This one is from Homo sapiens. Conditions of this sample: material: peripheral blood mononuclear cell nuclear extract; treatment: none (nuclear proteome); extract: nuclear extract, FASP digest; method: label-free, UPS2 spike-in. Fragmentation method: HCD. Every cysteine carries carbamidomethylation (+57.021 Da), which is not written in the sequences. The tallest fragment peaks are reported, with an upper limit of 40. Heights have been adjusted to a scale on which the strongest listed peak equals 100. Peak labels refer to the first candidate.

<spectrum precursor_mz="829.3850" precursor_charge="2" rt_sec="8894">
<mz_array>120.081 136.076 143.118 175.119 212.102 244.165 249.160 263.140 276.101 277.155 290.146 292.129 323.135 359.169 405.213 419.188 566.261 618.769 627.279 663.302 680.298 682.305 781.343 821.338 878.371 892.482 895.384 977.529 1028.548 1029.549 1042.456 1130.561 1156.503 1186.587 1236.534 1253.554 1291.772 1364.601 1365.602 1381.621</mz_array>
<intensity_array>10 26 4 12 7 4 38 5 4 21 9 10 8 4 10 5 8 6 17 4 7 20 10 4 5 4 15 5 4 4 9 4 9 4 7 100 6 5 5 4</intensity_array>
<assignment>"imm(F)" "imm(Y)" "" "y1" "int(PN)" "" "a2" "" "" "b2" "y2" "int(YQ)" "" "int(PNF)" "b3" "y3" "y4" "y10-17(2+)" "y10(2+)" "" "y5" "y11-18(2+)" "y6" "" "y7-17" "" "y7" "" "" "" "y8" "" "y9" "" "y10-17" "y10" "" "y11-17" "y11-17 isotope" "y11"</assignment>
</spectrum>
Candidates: {"LYQPNFNTNFEDR": 0.99}
PTMs: none
Theoretical neutral mass: 1656.7532 Da
Intensity explained: 86%
Protein's organism: Homo sapiens
Precursor neutral mass: 1656.755 Da